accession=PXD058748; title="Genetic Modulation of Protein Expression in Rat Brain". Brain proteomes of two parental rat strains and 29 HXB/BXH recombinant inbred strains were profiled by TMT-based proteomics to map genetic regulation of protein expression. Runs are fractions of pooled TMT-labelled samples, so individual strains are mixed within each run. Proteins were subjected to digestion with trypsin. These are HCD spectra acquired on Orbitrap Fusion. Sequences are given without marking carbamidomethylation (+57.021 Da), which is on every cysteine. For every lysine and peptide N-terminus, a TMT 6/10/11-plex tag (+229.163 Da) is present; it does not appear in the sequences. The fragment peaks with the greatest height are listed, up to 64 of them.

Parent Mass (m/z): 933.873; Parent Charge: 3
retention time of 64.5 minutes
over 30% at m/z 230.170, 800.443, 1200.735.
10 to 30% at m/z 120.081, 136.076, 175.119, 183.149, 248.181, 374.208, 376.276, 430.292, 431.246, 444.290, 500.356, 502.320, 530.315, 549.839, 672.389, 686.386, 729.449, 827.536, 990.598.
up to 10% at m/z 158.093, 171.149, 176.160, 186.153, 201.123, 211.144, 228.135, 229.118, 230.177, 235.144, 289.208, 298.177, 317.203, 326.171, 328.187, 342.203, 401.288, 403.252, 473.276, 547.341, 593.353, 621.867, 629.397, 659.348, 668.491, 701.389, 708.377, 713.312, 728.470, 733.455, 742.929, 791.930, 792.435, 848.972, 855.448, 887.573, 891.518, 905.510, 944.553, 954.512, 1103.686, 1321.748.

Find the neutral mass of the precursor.
(m/z − 1.00728) × 3 = 2798.597 Da.

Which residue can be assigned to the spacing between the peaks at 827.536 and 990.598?
The spacing comes out at 163.062. That corresponds to tyrosine (Y), residue mass 163.063.

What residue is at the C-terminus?
R = arginine.

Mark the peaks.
{"175.119": "y1 +R", "401.288": "y3 +LL", "500.356": "y4 +V", "629.397": "y5 +E", "728.470": "y6 +V", "827.536": "y7 +V", "990.598": "y8 +Y", "1103.686": "y9 +L", "1200.735": "y10 +P", "317.203": "b1 +S", "431.246": "b2 +N", "530.315": "b3 +V", "887.573": "b4 +K", "444.290": "b4²⁺", "549.839": "b6²⁺ +PN", "593.353": "b7²⁺ +S", "621.867": "b8²⁺ +G", "686.386": "b9²⁺ +E", "742.929": "b10²⁺ +L", "800.443": "b11²⁺ +D", "848.972": "b12²⁺ +P", "905.510": "b13²⁺ +L", "158.093": "y1-NH3", "791.930": "b11-NH3²⁺", "289.208": "a1", "403.252": "a2", "502.320": "a3", "183.149": "internal PL-CO", "201.123": "internal LD-CO", "211.144": "internal PL", "229.118": "internal LD", "326.171": "internal LDP", "328.187": "internal VVE", "342.203": "internal EVL", "374.208": "internal PLY", "473.276": "internal PLYV", "701.389": "internal PLYVVE", "136.076": "imm(Y)", "230.170": "tag ion", "792.435": "b11-NH3²⁺ isotope"}

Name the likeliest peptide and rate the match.
#1 SNVKPNSGELDPLYVVEVLLR: very strong

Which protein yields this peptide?
Exosome RNA helicase MTR4 (Mtrex, A0A8I5ZXU0), residues 681 to 701.

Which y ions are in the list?
y1, y3, y4, y5, y6, y7, y8, y9 and y10.

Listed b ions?
b1, b2, b3, b4, b6, b7, b8, b9, b10, b11, b12 and b13.

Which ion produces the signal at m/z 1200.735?
Peak at m/z 1200.735, assigned y10: the last 10 residues (PLYVVEVLLR), charge 1+.